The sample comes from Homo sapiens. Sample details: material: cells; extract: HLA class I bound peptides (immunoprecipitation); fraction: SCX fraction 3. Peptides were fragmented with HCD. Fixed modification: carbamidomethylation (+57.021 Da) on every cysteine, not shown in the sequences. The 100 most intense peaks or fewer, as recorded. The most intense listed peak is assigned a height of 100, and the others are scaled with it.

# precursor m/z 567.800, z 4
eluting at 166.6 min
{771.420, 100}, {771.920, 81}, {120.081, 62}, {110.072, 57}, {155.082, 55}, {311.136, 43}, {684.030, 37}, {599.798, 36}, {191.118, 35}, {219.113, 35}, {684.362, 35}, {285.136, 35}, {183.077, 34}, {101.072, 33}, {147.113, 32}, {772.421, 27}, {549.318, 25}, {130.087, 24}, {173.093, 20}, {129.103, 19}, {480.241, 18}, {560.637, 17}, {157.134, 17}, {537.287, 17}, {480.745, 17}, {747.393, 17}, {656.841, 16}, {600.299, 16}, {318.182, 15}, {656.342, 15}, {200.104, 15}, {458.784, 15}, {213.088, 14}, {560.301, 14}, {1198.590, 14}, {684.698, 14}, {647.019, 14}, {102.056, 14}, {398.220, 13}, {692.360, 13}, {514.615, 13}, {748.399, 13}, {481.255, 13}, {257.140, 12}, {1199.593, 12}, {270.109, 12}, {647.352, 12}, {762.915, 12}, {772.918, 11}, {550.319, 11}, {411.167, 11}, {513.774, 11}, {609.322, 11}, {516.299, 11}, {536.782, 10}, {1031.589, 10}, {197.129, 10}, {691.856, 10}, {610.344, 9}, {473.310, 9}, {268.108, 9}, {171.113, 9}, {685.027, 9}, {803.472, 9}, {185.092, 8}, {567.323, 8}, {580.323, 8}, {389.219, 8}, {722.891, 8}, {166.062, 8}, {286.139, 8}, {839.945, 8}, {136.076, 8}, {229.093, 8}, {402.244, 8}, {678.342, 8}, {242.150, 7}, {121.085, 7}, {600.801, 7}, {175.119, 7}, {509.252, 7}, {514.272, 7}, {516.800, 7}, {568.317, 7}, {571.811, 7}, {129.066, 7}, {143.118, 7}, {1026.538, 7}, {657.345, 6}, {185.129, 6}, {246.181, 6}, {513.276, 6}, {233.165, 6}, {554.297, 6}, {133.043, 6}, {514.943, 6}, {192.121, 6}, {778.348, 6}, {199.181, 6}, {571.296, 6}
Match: EAQLFHPGDLQDLSNRVTVK with an M+1 precursor (prob. 90%)
PTMs: none
Formula: C99H159N29O32
Calculated mass: 2266.1706 Da
Share of listed intensity explained: 49%
Cleavages seen: 11 of 19
Protein match: LIM domain only protein 7 (LMO7, Q8WWI1)
Position in protein: 139-158
Order not fixed by the main ion series: E1-Q3, G8-L10, S14-T18
Interpreted peaks:
imm Q: 101.072
a1: 102.056
imm H: 110.072
imm F: 120.081
imm F iso1: 121.085
y1-H2O: 129.103
y1-NH3: 130.087
y1: 147.113
a2: 173.093
b2-H2O: 183.077
y2: 246.181
int(PGD): 270.109
int(GDL): 286.139
b3-H2O: 311.136
int(QLF): 389.219
int(LFH): 398.220
y7++: 402.244
y8++: 458.784
y14+++: 514.615
y9++: 516.299
y9++ iso1: 516.800
y15+++: 560.301
y15+++ iso1: 560.637
b5-H2O: 571.296
y10-NH3++: 571.811
y10++: 580.323
y16+++: 609.322
y17+++: 647.019
y17+++ iso1: 647.352
y13++: 722.891
y14-NH3++: 762.915
y14++: 771.420
y14++ iso1: 771.920
y14++ iso2: 772.421
y14++ iso3: 772.918
y7: 803.472
y15++: 839.945
y9: 1031.589